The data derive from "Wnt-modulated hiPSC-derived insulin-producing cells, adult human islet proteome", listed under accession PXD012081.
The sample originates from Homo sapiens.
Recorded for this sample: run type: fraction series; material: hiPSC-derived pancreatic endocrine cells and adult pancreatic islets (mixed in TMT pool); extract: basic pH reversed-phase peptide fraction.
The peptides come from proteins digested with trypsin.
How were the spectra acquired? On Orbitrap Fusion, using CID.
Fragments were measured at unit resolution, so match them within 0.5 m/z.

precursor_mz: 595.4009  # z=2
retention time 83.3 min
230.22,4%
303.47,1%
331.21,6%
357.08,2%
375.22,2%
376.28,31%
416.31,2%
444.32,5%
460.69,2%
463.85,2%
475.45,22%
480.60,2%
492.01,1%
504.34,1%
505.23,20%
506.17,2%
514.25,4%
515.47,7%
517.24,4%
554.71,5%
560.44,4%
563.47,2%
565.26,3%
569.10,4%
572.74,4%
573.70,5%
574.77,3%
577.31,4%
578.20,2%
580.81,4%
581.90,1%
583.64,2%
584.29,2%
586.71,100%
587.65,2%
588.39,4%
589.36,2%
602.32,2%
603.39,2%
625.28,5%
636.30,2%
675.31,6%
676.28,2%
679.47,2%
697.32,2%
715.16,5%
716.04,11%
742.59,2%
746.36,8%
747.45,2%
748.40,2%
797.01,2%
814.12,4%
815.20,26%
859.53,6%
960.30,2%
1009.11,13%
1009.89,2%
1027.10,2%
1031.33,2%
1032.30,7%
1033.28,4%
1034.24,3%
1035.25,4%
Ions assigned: {"y1": 376.28, "y2": 475.45, "y3": 588.39, "y4": 675.31, "y5": 746.36, "y6": 859.53, "b1": 331.21, "b2": 444.32, "b3": 515.47, "b4-H2O": 584.29, "precursor-H2O++": 586.71, "y3 M+1": 589.36, "y4 M+1": 676.28, "y5 M+1": 747.45}
Putative IDs:
  [TMT6plex]-TIASLVK[TMT6plex] 99%
Theoretical neutral mass: 1188.7848 Da
Precursor error: +2.1 ppm
Intensity explained: 50%
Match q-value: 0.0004
Source protein: REST corepressor 3 (RCOR3, Q9P2K3)
Protein positions: 119-125
Protein's organism: Homo sapiens